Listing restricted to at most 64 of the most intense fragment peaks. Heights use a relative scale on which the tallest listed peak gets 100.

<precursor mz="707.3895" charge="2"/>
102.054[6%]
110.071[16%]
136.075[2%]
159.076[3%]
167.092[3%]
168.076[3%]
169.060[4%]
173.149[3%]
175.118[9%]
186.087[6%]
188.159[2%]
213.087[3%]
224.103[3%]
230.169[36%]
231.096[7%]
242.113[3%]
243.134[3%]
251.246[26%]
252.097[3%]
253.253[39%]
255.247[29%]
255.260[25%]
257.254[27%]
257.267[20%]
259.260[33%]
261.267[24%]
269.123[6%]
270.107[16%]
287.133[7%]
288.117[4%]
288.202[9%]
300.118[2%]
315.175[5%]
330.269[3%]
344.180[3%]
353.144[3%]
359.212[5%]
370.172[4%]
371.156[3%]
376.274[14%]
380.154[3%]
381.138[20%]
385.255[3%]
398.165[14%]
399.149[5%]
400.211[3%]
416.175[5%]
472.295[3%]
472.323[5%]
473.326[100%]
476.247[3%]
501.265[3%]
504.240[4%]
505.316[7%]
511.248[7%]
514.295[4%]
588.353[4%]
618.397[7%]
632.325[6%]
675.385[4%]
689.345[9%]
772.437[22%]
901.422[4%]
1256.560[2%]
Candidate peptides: {"QGTELIPSDPK[TMT6plex]": "99%"}
PTMs: a TMT 6/10/11-plex tag on K11
Molecular formula: C59[13C]4H105N14[15N]O21
Monoisotopic mass: 1412.7714 Da
From protein: Glutathione S-transferase (MGAL_10B042875, A0A8B6BDZ8)
Organism: Mytilus galloprovincialis
Precursor neutral mass: 1412.764 Da
Order not shown by the fragments: Q1-G2
Peak assignments:
mz,ion
376.274,y1
473.326,y2
588.353,y3
675.385,y4
772.437,y5
186.087,b2
287.133,b3
416.175,b4
168.076,b2-H2O
169.060,b2-NH3
269.123,b3-H2O
270.107,b3-NH3
398.165,b4-H2O
399.149,b4-NH3
511.248,b5-H2O
288.117,GTE internal
300.118,PSD internal
344.180,TEL internal
102.054,E immonium
230.169,whole tag

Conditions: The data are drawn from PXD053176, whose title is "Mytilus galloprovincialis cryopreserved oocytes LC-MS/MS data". Sampled organism(s): Mytilus galloprovincialis. Recorded for this sample: material: oocytes; multiplexed conditions: seawater control, DMSO 1.5 M, ethylene glycol 1.5 M, each cryoprotectant with flash freezing or monitored slow freezing; fraction: 1. Peptides were produced with trypsin as the protease. MS instrument: LTQ Orbitrap Elite.